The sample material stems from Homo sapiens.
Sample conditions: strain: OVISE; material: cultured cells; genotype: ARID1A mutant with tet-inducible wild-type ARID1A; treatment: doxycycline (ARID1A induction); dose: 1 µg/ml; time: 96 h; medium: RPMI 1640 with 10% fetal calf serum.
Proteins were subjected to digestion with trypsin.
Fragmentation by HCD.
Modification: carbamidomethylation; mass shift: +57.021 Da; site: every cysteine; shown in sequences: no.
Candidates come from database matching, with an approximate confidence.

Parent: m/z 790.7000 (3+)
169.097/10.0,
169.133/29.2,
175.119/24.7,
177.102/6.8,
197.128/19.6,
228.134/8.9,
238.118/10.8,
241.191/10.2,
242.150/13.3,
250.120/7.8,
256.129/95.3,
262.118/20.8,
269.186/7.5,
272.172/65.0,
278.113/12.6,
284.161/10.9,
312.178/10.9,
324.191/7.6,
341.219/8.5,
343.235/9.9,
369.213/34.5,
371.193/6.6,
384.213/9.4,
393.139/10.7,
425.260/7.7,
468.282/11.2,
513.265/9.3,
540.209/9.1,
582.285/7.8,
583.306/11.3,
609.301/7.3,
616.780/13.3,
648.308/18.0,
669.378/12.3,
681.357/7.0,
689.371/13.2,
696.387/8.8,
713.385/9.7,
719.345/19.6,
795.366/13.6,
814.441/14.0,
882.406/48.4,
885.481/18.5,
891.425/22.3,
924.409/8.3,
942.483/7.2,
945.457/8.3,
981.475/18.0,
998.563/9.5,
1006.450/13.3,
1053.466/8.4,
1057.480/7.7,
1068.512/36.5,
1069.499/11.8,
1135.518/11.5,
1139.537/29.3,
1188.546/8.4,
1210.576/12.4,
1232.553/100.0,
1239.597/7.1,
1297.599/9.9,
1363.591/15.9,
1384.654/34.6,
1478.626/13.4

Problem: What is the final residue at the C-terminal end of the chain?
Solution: R (arginine).

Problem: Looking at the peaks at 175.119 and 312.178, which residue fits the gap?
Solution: Here the gap is 137.059, a match for histidine (H) with its residue mass of 137.059.

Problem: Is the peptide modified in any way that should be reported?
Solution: Yes - acetylation on the N-terminus.

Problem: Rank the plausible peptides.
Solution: {"[+42.0106]-VNIVFNYDMPEDSDTYLHR": "high, 99%"}

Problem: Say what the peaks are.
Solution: 175.119 (y1), 228.134 (a2), 238.118 (b2-H2O), 256.129 (b2), 312.178 (y2), 341.219 (a3), 369.213 (b3), 393.139 (int. NYD), 425.260 (y3), 468.282 (b4), 540.209 (int. FNYD), 616.780 (y10(2+)), 689.371 (y5), 891.425 (y7), 1006.450 (y8), 1232.553 (y10), 1363.591 (y11), 1478.626 (y12)

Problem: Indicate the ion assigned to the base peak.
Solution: At m/z 1232.553: y10, corresponding to the last 10 residues (PEDSDTYLHR), charge 1+.

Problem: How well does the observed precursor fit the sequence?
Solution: Error in ppm: +6.2 (calculated m/z 790.6951).

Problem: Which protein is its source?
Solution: ATP-dependent RNA helicase DDX39A (DDX39A, O00148), residues 355 to 373.

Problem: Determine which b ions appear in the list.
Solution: b2, b3 and b4.